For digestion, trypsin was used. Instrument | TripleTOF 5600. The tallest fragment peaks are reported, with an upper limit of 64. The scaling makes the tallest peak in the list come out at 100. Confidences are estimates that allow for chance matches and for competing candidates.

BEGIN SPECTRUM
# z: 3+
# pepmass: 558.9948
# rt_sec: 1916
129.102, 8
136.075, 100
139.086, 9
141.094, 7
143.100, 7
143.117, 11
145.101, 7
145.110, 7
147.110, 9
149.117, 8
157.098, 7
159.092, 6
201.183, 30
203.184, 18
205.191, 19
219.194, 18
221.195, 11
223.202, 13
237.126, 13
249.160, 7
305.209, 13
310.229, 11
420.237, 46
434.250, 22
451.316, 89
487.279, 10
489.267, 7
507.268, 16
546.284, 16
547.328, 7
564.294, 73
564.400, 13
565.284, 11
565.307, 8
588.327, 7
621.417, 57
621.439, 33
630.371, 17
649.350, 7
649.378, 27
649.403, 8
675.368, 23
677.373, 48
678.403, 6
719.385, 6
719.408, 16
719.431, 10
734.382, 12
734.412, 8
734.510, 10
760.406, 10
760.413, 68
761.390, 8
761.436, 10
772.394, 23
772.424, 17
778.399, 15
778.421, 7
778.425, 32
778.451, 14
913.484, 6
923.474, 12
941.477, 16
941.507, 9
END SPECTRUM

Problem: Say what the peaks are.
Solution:
ion	m/z
immonium Y	136.075
intact tag	305.209
b(1)	420.237
y(1)	451.316
b(2)-H2O	489.267
b(2)	507.268
b(3)-H2O	546.284
b(3)	564.294
y(2)	564.400
y(3)	621.417
a(4)	649.378
b(4)	677.373
y(4)	734.510
b(5)-H2O	760.413
b(5)	778.425
a(6)	913.484
b(6)-H2O	923.474
b(6)	941.477

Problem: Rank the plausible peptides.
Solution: [iTRAQ8plex]-DSGITYLGIK[iTRAQ8plex] [fairly confident, 90%]

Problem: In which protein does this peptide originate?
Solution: Dual specificity protein phosphatase (DUSP3, A0ABI7YGV1), residues 94 to 103.